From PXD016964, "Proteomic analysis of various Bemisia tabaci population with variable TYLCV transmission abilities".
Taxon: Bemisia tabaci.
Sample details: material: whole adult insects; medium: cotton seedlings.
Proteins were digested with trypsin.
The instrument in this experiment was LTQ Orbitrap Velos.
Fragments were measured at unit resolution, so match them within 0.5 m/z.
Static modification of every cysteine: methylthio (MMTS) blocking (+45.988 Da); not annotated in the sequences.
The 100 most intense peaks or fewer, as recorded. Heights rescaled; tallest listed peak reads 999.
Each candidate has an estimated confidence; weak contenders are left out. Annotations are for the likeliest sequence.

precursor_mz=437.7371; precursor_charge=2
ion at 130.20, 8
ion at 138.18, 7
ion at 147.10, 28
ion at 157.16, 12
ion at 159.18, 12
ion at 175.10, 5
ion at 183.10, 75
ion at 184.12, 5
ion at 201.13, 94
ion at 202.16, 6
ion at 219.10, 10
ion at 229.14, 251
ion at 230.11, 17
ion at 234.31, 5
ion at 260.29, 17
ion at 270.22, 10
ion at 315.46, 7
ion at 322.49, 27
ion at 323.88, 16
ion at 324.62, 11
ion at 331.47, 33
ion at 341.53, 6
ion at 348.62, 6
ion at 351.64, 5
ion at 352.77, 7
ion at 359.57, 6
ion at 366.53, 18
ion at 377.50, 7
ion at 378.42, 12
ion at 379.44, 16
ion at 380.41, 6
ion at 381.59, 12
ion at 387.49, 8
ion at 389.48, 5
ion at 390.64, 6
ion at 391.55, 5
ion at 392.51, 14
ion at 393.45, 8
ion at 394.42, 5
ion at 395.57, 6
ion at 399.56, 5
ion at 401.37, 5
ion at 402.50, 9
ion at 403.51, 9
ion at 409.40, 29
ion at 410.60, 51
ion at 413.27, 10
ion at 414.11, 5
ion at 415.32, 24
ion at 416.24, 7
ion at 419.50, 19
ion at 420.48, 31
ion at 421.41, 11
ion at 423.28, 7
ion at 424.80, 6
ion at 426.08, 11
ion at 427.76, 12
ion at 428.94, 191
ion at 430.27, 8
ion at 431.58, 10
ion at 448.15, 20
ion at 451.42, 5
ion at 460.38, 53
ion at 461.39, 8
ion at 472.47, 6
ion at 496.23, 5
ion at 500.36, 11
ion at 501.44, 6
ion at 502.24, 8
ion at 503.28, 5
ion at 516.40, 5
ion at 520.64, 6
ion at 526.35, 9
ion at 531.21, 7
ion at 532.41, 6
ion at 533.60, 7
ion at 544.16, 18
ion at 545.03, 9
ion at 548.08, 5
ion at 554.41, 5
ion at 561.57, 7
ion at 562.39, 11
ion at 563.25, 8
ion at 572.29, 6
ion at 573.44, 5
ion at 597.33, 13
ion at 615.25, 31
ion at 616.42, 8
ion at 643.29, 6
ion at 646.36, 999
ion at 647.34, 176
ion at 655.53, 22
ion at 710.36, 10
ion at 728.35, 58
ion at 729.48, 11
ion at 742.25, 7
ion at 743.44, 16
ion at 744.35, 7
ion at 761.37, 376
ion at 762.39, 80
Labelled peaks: y1 +K 147.10 | y4 +EAI 460.38 | y5 +W 646.36 | y6 +D 761.37 | b2 +ID 229.14 | b3 +W 415.32 | b5 +EA 615.25 | b6 +I 728.35 | a2 201.13 | prec-H2O++ 428.94 | b3 13C 416.24 | y4 13C 461.39 | b5 13C 616.42 | y5 13C 647.34 | b6 13C 729.48 | y6 13C 762.39
Candidate: IDWEAIK (99%)
Formula: C41H63N9O12 | Monoisotopic mass: 873.4596 Da | Explained intensity: 72% | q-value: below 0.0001 | From protein: thioredoxin-disulfide reductase (NADPH) (BEMITA_LOCUS12831, A0A9P0AK61) | Protein positions: 134-140 | Residues the ladder does not order: E4-A5